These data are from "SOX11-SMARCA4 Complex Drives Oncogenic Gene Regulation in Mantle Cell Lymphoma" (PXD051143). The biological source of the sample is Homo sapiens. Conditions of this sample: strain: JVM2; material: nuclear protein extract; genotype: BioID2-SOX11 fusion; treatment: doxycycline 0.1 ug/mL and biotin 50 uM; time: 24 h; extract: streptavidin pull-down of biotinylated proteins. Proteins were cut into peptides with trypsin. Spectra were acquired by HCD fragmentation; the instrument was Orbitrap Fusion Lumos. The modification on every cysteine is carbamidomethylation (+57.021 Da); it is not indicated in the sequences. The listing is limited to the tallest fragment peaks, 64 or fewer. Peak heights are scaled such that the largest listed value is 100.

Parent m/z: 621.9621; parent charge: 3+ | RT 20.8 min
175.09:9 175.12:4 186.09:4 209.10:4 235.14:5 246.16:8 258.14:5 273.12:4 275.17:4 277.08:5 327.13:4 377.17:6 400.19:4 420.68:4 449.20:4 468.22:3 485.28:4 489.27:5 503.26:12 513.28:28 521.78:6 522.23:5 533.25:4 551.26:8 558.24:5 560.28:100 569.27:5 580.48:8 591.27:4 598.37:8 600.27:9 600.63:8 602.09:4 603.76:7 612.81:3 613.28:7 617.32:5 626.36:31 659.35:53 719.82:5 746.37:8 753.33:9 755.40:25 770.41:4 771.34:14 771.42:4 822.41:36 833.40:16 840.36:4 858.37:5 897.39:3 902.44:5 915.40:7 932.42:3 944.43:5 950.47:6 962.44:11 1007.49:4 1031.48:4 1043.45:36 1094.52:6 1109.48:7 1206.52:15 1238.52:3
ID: RGDALIEM(ox)ESEQDVQK (99%)
PTMs: oxidation on M8 | Elemental formula: C75H126N22O31S | Theoretical neutral mass: 1862.8680 Da | Bond coverage: 10 of 15 | Organism: Homo sapiens | Observed mass: 1862.864 Da | Order not fixed by the main ion series: R1-A4, D13-V14, Q15-K16
Peak assignments:
  626.36 b6
  513.28 b5
  755.40 b7
  833.40 y7
  503.26 internal-LIEM(ox)
  962.44 y8
  746.37 y6
  598.37 a6
  600.63 parent-CH4SO(3+)
  1109.48 y9
  617.32 y5
  489.27 y4
  944.43 y8-H2O
  902.44 b8
  258.14 y2-NH3
  275.17 y2
  400.19 b4
  1031.48 b9
  485.28 a5
  1238.52 y10